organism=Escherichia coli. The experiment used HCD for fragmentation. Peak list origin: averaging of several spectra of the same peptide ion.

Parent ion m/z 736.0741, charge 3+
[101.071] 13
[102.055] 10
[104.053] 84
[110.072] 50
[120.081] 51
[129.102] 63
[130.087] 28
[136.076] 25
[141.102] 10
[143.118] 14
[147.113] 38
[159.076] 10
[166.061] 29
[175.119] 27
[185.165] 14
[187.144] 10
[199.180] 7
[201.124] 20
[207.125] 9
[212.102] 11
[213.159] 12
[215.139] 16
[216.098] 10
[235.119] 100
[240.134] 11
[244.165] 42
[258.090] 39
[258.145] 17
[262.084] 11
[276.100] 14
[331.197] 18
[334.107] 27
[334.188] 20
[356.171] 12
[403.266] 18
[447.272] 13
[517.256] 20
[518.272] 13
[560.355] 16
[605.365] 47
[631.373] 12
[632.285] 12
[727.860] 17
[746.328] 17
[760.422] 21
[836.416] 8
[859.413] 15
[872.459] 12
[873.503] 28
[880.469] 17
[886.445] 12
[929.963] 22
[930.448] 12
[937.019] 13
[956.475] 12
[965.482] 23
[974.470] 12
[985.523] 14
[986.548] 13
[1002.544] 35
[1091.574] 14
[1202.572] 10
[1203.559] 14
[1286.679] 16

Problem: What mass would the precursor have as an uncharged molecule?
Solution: In daltons, 2205.200, from (m/z − 1.00728) × 3.

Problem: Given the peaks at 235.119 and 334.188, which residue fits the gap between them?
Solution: The residue matching the gap of 99.069 is valine (V), residue mass 99.068.

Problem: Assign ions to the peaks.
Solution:
- 147.113: y1
- 403.266: y3
- 631.373: y5
- 760.422: y6
- 873.503: y7
- 1002.544: y8
- 1286.679: y11
- 880.469: y16^2+
- 937.019: y17^2+
- 986.548: y18^2+
- 235.119: b2
- 334.188: b3
- 447.272: b4
- 560.355: b5
- 1091.574: b11
- 129.102: y1-H2O
- 130.087: y1-NH3
- 258.145: y2-NH3
- 985.523: y8-NH3
- 207.125: a2
- 216.098: int(SAG)
- 101.071: imm Q
- 102.055: imm E
- 110.072: imm H

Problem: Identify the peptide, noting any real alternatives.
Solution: PHVLLTTSAGNIELELDKQK
Reliability: confident

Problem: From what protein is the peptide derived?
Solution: Peptidyl-prolyl cis-trans isomerase A (ppiA, P0AFL3), residues 29 to 48.

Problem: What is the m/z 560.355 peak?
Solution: m/z 560.355 is due to b5, that is, the first 5 residues (PHVLL), charge 1+.

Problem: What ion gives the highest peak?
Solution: Ion: b2. m/z: 235.119. Corresponds to the first 2 residues (PH), charge 1+.